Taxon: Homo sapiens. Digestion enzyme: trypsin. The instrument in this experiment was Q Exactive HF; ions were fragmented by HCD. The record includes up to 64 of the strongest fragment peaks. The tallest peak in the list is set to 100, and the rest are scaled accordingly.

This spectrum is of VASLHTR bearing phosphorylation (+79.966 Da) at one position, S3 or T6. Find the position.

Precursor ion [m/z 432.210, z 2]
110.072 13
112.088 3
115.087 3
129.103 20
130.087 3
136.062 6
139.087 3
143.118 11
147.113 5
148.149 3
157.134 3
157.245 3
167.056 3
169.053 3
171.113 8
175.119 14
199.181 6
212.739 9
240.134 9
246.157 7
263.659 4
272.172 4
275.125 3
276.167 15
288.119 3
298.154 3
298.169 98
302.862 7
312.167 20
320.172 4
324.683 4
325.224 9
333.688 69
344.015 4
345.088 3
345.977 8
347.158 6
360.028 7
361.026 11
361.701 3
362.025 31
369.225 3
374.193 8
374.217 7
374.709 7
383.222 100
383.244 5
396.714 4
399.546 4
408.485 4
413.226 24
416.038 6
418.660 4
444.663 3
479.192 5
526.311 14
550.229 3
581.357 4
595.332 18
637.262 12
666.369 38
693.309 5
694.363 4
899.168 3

Localized to S3: VAS(ph)LHTR. S3 fits y2 at 276.167, y3 at 413.226 and y4 at 526.311; the alternative, T6, fails to.

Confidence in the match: 0.99
Peak identities: 175.119: y1, 276.167: y2, 413.226: y3, 526.311: y4, 263.659: y4^2+, 693.309: y5, 347.158: y5^2+, 171.113: b2, 595.332: y5-H3PO4, 298.169: y5-H3PO4^2+, 666.369: y6-H3PO4, 333.688: y6-H3PO4^2+, 240.134: b3-H3PO4, 143.118: a2, 383.222: precursor-H3PO4^2+, 110.072: imm(H), 112.088: imm(R-NH3)